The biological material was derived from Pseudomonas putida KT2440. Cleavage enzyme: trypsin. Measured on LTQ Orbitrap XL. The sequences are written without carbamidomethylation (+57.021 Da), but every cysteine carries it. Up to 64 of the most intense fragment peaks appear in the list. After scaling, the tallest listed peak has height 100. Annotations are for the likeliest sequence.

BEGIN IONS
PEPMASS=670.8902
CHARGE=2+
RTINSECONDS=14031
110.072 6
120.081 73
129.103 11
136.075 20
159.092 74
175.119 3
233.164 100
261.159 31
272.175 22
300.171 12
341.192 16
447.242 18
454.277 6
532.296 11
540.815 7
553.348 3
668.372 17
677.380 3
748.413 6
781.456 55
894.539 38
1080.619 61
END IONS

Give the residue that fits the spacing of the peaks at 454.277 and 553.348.
The residue mass of valine (V) is 99.068, which matches the gap of 99.071.

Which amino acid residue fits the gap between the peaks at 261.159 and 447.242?
Peak-to-peak difference 186.083; matches tryptophan (W), residue mass 186.079.

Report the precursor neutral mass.
The m/z less the proton mass (1.00728), all multiplied by 2, is 1339.766 Da.

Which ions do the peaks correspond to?
mz,ion
341.192,y3
454.277,y4
553.348,y5
668.372,y6
781.456,y7
894.539,y8
1080.619,y9
540.815,y9^2+
261.159,b2
447.242,b3
129.103,y1-H2O
532.296,y9-NH3^2+
233.164,a2
272.175,int(IW-CO)
300.171,int(IW)
110.072,H immonium
120.081,F immonium
159.092,W immonium

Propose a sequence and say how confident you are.
FIWLLDVIGHK - 0.99

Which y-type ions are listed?
y3, y4, y5, y6, y7, y8 and y9.

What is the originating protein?
Sulfurtransferase (rhdA, Q88DC0), residues 98 to 108.